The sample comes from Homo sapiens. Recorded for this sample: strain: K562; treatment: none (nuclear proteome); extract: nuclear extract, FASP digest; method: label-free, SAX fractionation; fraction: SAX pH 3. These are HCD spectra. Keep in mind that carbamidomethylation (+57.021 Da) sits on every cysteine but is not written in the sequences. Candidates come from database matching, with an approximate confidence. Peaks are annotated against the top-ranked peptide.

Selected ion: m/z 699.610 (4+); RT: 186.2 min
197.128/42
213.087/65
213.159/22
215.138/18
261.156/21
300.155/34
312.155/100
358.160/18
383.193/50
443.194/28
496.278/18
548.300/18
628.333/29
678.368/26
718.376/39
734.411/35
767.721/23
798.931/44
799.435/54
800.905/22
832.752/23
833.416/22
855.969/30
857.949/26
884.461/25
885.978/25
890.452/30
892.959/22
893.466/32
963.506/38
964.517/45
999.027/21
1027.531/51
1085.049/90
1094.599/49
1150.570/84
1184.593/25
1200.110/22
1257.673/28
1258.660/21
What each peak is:
- 718.376: y(6)
- 628.333: y(10) 2+
- 734.411: y(12) 2+ +LV
- 798.931: y(13) 2+ +E
- 963.506: y(16) 2+ +SEI
- 999.027: y(17) 2+ +A
- 1027.531: y(18) 2+ +G
- 1085.049: y(19) 2+ +D
- 1150.570: y(20) 2+ +M
- 1200.110: y(21) 2+ +V
- 832.752: y(22) 3+ +P
- 300.155: b(3) +AID
- 496.278: b(5) +PV
- 312.155: internal DPV
- 443.194: internal DPVM
- 799.435: y(13) 2+ isotope
Possible sequences:
* AIDPVMDGASEIELVFRPHPTLMEK (prob. 90%)
Matched intensity: 50%
Bond coverage: 11 of 24
Source protein: E3 ubiquitin-protein ligase RING2 (RNF2, Q99496)
Position in protein: 215-239
Organism: Homo sapiens
Measured neutral mass: 2794.411 Da
Residues whose order the peaks leave open: A1-D3, S10-I12, L14-V15, F16-H19, P20-K25